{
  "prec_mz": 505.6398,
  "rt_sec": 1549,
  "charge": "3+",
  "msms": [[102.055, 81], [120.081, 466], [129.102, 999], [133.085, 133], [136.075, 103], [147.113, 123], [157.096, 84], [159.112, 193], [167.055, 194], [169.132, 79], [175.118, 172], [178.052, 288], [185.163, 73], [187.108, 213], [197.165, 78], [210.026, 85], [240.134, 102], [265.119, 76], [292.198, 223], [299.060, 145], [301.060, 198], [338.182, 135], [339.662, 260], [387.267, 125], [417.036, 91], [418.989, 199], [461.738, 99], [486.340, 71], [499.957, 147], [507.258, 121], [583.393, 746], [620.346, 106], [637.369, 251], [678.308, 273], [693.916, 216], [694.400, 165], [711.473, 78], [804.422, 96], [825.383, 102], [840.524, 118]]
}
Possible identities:
#1 KLANTFEKPVLVR: almost certain, 99%
Intensity explained: 36%; Bond coverage: 8 of 12; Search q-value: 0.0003; Protein's organism: Bacillus subtilis; Order taken from the database: A3-F6, L11-V12
Fragment annotation: y1 at 175.118, y3 at 387.267, y4 at 486.340, y5 at 583.393, y5++ at 292.198, y7 at 840.524, y11++ at 637.369, y12++ at 693.916, b7 at 804.422, precursor-NH3+++ at 499.957, imm E at 102.055, imm F at 120.081

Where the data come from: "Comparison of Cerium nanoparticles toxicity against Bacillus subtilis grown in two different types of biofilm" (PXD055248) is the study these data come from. Organism of origin: Bacillus subtilis. The sample: strain: NCIB3610. Proteins were cut into peptides with trypsin. Measurements were performed with Q Exactive as the instrument.